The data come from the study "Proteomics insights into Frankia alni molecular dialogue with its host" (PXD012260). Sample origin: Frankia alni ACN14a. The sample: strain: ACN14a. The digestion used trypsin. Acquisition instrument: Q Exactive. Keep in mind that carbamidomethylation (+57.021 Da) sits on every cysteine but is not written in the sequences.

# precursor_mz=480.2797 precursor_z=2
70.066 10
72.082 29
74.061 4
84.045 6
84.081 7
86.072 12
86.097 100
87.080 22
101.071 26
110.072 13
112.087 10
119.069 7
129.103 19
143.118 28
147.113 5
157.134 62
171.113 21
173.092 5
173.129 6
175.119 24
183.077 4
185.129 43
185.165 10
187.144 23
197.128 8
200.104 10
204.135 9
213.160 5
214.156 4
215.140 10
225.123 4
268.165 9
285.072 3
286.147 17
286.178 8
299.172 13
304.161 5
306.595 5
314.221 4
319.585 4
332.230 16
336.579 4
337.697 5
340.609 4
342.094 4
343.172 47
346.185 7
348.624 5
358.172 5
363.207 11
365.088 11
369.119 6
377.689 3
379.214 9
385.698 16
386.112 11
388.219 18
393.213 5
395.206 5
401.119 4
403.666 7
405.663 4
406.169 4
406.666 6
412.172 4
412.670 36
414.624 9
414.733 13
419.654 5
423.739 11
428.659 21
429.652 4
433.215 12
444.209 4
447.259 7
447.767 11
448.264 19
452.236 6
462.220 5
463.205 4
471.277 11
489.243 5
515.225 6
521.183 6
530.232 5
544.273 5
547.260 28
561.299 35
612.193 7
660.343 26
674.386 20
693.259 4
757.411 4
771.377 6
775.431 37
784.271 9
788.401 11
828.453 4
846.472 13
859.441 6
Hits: {"LATLNDKGK": "99%"}
Modifications: none; Molecular formula: C41H74N12O14; Theoretical neutral mass: 958.5447 Da; Precursor mass error: +0.1 ppm; Explained intensity: 39%; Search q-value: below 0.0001; Protein's organism: Frankia alni; Precursor neutral mass: 958.545 Da; Order not fixed by the main ion series: none
Ions assigned:
  74.061 imm(T)
  84.081 imm(K-NH3)
  86.097 imm(L/I)
  129.103 y1-H2O
  147.113 y1
  157.134 a2
  185.129 b2
  204.135 y2
  268.165 b3-H2O
  286.178 b3
  314.221 y3-H2O
  332.230 y3
  337.697 y6^2
  358.172 NDK internal
  379.214 y7-H2O^2
  388.219 y7^2
  414.733 y8-H2O^2
  423.739 y8^2
  444.209 TLND internal
  447.259 y4
  471.277 precursor-H2O^2
  544.273 y5-NH3
  561.299 y5
  674.386 y6
  775.431 y7
  828.453 y8-H2O
  846.472 y8
Probable co-eluting peptide: VAQLNSGNR (2+, m/z 479.76): b2 171.113, y1 175.119, b3 299.172, y3 346.185, y4 433.215, y5 547.260, y6 660.343, y7 788.401, y8 859.441